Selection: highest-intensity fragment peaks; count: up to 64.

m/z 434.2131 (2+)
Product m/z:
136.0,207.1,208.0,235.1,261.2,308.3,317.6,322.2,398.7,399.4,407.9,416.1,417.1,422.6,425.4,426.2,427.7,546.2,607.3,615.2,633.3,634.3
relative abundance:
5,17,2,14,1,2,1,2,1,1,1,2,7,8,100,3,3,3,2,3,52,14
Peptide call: AYSEGVNK
Posterior probability: 99%
Theoretical neutral mass: 866.4134 Da | Mass error: -2.0 ppm | Matched intensity: 89% | Stretches of unproven order: A1-Y2, G5-V6, N7-K8
Assignments: 136.0 Y immonium, 207.1 a2, 235.1 b2, 322.2 b3, 417.1 y4, 425.4 prec-H2O^2, 546.2 y5, 607.3 b6, 615.2 y6-H2O, 633.3 y6, 634.3 y6 isotope

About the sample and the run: The analysed material came from Magallana gigas. Experimental condition: material: gill mitochondria; extract: phosphoprotein-enriched mitochondrial proteins. Peptides were generated by digestion with trypsin. Fragment tolerance: 0.5 m/z.